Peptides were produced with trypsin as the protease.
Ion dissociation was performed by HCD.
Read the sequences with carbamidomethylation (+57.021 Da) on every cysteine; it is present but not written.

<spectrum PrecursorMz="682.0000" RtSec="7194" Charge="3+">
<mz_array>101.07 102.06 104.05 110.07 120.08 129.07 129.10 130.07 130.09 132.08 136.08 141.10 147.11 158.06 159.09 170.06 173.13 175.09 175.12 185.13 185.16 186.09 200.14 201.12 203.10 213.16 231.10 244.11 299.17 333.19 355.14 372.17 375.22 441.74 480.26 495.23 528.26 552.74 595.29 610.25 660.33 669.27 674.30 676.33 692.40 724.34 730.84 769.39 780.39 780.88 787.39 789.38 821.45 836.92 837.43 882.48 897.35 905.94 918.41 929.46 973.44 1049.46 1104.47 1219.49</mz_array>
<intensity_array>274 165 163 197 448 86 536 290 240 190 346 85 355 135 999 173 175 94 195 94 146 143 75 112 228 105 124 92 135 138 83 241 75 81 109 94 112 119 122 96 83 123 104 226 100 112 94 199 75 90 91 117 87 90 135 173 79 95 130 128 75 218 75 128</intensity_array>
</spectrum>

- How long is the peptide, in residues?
  16 residues.

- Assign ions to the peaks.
  159.09 imm W, 129.10 y1-H2O, 120.08 imm F, 147.11 y1, 101.07 imm Q, 372.17 b3, 130.09 y1-NH3, 676.33 precursor-NH3³⁺, 110.07 imm H, 102.06 imm E, 185.16 IV-CO internal, 186.09 GQ internal, 333.19 y2, 299.17 GQI internal, 837.43 y13²⁺ M+1, 929.46 y15²⁺, 1219.49 y9, 595.29 y4, 552.74 y8²⁺, 480.26 y3, 213.16 IV internal, 674.30 y10²⁺, 610.25 y9²⁺, 730.84 y11²⁺, 495.23 y7²⁺, 244.11 b2, 836.92 y13²⁺, 355.14 b3-NH3, 1104.47 y8, 780.39 y12²⁺

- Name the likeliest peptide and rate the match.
  WGQIVLKN[Deamidated]DHQEDFWK 0.99

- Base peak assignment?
  The annotation at m/z 159.09 is imm W, which stands for the immonium ion of tryptophan.